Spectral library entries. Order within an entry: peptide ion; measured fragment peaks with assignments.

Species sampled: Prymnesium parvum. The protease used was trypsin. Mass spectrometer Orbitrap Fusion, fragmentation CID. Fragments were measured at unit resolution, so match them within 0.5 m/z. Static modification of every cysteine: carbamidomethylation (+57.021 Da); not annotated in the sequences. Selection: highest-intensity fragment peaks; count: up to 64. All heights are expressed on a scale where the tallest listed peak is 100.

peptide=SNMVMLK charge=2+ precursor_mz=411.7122
129.14 3 y_1-H2O
130.13 5 y_1-NH3
147.11 25 y_1
149.08 6
157.07 7
167.09 3
173.13 3
174.15 3 a_2
175.12 4
185.15 13 b_2-NH3
187.10 3
202.08 51 b_2
203.18 6
213.11 3
242.13 4
243.08 12 y_2-NH3
260.07 57 y_2
261.10 8
288.20 7
316.17 7 b_3-NH3
317.14 4
319.60 6
333.10 18 b_3
334.08 4
346.17 4
373.20 3 y_3-H2O
385.12 3
385.72 4
387.19 18
388.20 6
391.26 38 y_3
392.26 11 y_3 iso1
393.71 8
394.23 18
394.86 6
403.11 100 precursor-H2O^2+
403.70 46 precursor-NH3^2+
404.21 3
406.13 3
432.12 6 b_4
435.33 6
490.35 38 y_4
491.30 13 y_4 iso1
508.28 5
511.72 9
546.27 4 b_5-NH3
547.15 3
563.33 82 b_5
564.30 34 b_5 iso1
597.30 4
608.43 5
621.40 74 y_5
622.33 34 y_5 iso1
635.46 4
637.19 3
646.42 5
650.39 4
655.42 5
659.30 16 b_6-NH3
660.29 8 b_6-NH3 iso1
676.30 9 b_6
677.30 4 b_6 iso1
691.45 8
692.41 6
Confidence in the match: 99%

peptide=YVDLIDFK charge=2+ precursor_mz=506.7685
171.09 3
183.13 2
190.14 1
200.16 1
211.14 2
219.09 5
228.11 10
233.16 2
235.17 49 a_2
247.11 5
248.05 1
261.15 3
262.21 1
263.13 29 b_2
294.22 15 y_2
331.61 2
356.21 1
374.19 10
378.18 7 b_3
409.23 5 y_3
421.19 7
421.72 5
430.85 3
445.27 1
463.30 4 a_4
472.89 3
473.27 18 b_4-H2O
474.25 5 b_4-H2O iso1
484.69 1
486.38 1
488.29 2
489.28 2
490.32 1
491.24 5 b_4
491.65 2
492.26 2
497.29 6
497.71 3
498.22 3
500.89 2
522.31 7 y_4
539.00 2
539.39 28
540.43 4
604.39 2 b_5
617.44 2
618.37 2
624.87 3
635.33 6 y_5
638.48 3
645.87 44
646.40 4
681.82 2
703.28 3
709.47 2
719.41 9 b_6
750.02 3
750.48 100 y_6
751.51 4 y_6 iso1
764.39 5
765.45 10
766.38 2
841.54 2
849.47 2
Confidence in the match: 99%

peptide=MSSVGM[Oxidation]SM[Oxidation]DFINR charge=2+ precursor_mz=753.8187
288.07 8 b_3-H2O
289.15 21 y_2
303.36 13
331.23 15
359.25 8
387.16 10 b_4-H2O
402.23 16 y_3
405.10 11 b_4
408.23 11
549.35 12 y_4
551.71 12 y_9^2+
552.36 8
563.25 9
589.25 8
589.61 9
601.28 8 y_10^2+
601.74 15
625.27 17
635.75 10
644.70 15 y_11^2+
645.36 11
652.27 11
652.79 31
661.85 10
664.21 8 y_5
675.71 9
676.75 20
692.46 8
696.36 9 b_7
697.21 21
705.34 9
711.35 10
721.82 21
722.39 15
722.88 8
723.35 23
724.42 8
726.28 10
727.28 9
735.86 35
736.34 44
744.85 100 precursor-H2O^2+
745.23 51
745.57 21
746.72 7
810.40 18
811.50 8
825.30 8 b_8-H2O
855.40 10
898.66 7
909.46 12
918.59 9
931.85 8
1010.18 9
1038.56 9
1045.34 10 y_8
1102.47 78 y_9
1103.39 13 y_9 iso1
1103.70 8
1147.56 8
1148.54 10
1201.63 8 y_10
1204.60 14
1303.62 11
Confidence in the match: 99%